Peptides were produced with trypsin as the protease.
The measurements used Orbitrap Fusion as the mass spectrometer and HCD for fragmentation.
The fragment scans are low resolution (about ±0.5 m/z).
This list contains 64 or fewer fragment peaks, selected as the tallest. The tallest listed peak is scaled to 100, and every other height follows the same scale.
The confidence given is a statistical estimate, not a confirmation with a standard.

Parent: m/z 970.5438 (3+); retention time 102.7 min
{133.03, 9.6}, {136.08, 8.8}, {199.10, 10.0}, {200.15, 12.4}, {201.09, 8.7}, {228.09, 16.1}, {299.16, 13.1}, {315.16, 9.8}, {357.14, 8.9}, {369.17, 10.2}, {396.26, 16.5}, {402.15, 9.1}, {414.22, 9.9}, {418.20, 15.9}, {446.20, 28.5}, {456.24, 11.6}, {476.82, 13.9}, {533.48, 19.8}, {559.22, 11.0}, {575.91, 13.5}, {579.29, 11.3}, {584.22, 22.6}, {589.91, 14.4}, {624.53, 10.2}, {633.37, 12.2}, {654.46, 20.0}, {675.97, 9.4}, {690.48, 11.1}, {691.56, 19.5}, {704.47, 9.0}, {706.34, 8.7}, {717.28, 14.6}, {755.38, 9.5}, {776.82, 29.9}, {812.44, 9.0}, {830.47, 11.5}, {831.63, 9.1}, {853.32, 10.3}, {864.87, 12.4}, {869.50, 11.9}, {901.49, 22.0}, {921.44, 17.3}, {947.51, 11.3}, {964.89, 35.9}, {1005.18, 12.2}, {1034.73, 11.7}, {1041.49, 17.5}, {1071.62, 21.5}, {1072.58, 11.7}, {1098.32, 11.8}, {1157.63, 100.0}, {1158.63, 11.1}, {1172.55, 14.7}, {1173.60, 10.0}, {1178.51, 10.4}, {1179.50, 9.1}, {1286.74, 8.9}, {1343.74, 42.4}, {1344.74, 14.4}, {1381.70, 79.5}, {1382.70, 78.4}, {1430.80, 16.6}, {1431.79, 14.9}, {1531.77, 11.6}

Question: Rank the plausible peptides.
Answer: RGEIKPGDVLIEATSGNTGIALAMIAALK
Certainty: 99%
Not ruled out: nothing close

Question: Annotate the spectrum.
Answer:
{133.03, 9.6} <?>, {136.08, 8.8} <?>, {199.10, 10.0} <?>, {200.15, 12.4} <?>, {201.09, 8.7} <?>, {228.09, 16.1} <?>, {299.16, 13.1} <?>, {315.16, 9.8} <a3>, {357.14, 8.9} <?>, {369.17, 10.2} <?>, {396.26, 16.5} <?>, {402.15, 9.1} <y4>, {414.22, 9.9} <?>, {418.20, 15.9} <?>, {446.20, 28.5} <?>, {456.24, 11.6} <b4>, {476.82, 13.9} <b9++>, {533.48, 19.8} <b10++>, {559.22, 11.0} <?>, {575.91, 13.5} <?>, {579.29, 11.3} <?>, {584.22, 22.6} <b5>, {589.91, 14.4} <b11++>, {624.53, 10.2} <?>, {633.37, 12.2} <?>, {654.46, 20.0} <b12++>, {675.97, 9.4} <?>, {690.48, 11.1} <?>, {691.56, 19.5} <?>, {704.47, 9.0} <?>, {706.34, 8.7} <?>, {717.28, 14.6} <y7>, {755.38, 9.5} <?>, {776.82, 29.9} <?>, {812.44, 9.0} <b16++ or y8-H2O>, {830.47, 11.5} <y8>, {831.63, 9.1} <?>, {853.32, 10.3} <b8>, {864.87, 12.4} <?>, {869.50, 11.9} <b17++>, {901.49, 22.0} <y9>, {921.44, 17.3} <?>, {947.51, 11.3} <?>, {964.89, 35.9} <prec-H2O+++>, {1005.18, 12.2} <b20++>, {1034.73, 11.7} <?>, {1041.49, 17.5} <?>, {1071.62, 21.5} <y11>, {1072.58, 11.7} <y11 13C>, {1098.32, 11.8} <?>, {1157.63, 100.0} <?>, {1158.63, 11.1} <?>, {1172.55, 14.7} <y12>, {1173.60, 10.0} <y12 13C>, {1178.51, 10.4} <b11>, {1179.50, 9.1} <b11 13C>, {1286.74, 8.9} <y13>, {1343.74, 42.4} <y14>, {1344.74, 14.4} <y14 13C>, {1381.70, 79.5} <?>, {1382.70, 78.4} <?>, {1430.80, 16.6} <y15>, {1431.79, 14.9} <y15 13C>, {1531.77, 11.6} <y16>